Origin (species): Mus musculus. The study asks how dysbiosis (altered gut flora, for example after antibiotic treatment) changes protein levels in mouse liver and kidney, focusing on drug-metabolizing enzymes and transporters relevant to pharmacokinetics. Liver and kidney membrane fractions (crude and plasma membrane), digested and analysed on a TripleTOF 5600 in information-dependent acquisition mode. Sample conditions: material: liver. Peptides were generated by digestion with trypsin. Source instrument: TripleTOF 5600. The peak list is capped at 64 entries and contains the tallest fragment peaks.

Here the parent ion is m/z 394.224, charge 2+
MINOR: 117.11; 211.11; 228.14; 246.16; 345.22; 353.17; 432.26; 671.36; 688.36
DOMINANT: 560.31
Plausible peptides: {"VQQSVAR": "99%"}
Molecular formula: C32H58N12O11 | Calculated mass: 786.4348 Da | Explained intensity: 77% | Bond coverage: 3 of 6 | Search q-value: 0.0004 | From protein: Pyridoxal phosphate homeostasis protein (Plpbp, Q9Z2Y8) | Residues the ladder does not order: V1-Q2, V5-R7
Fragment ions: b2-NH3 at 211.11, b2 at 228.14, y3 at 345.22, y4 at 432.26, y5 at 560.31, y6-NH3 at 671.36